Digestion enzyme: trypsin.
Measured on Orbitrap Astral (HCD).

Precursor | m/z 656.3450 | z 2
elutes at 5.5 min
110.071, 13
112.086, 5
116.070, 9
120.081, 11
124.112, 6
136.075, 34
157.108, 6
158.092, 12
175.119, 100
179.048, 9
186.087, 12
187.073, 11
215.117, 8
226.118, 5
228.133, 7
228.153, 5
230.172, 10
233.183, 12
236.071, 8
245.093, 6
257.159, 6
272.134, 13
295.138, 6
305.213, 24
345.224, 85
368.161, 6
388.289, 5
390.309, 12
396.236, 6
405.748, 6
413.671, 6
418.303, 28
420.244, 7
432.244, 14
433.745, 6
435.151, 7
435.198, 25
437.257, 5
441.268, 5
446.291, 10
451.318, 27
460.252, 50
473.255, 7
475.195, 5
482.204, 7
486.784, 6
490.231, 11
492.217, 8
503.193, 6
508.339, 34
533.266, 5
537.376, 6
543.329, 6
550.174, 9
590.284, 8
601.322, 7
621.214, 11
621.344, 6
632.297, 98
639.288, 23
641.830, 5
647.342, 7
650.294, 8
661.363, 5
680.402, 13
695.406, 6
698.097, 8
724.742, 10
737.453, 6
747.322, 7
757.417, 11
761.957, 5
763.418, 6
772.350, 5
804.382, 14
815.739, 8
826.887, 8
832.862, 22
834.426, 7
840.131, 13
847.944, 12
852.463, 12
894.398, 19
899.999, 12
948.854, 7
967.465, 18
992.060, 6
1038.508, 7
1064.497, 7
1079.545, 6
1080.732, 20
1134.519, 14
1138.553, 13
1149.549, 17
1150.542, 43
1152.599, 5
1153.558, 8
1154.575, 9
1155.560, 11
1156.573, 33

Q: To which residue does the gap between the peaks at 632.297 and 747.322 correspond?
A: The residue matching the gap of 115.025 is aspartate (D), residue mass 115.027.

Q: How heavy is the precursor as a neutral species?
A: The neutral mass is 1310.675 Da, from (m/z − 1.00728) × 2.

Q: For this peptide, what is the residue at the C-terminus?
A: It is arginine (R).

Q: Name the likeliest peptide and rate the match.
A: (tmtpro)-IFDGDDAVR (0.99)

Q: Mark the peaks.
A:
| m/z | ion |
|---|---|
| 112.086 | imm R-NH3 |
| 120.081 | imm F |
| 157.108 | y1-H2O |
| 158.092 | y1-NH3 |
| 175.119 | y1 |
| 257.159 | y2-NH3 |
| 305.213 | whole tag |
| 345.224 | y3 |
| 390.309 | a1 |
| 418.303 | b1 |
| 435.151 | internal FDGD |
| 460.252 | y4 |
| 537.376 | a2 |
| 632.297 | y6 |
| 647.342 | precursor-H2O^2+ |
| 680.402 | b3 |
| 747.322 | y7 |
| 834.426 | b5-H2O |
| 894.398 | y8 |
| 967.465 | b6 |
| 1038.508 | b7 |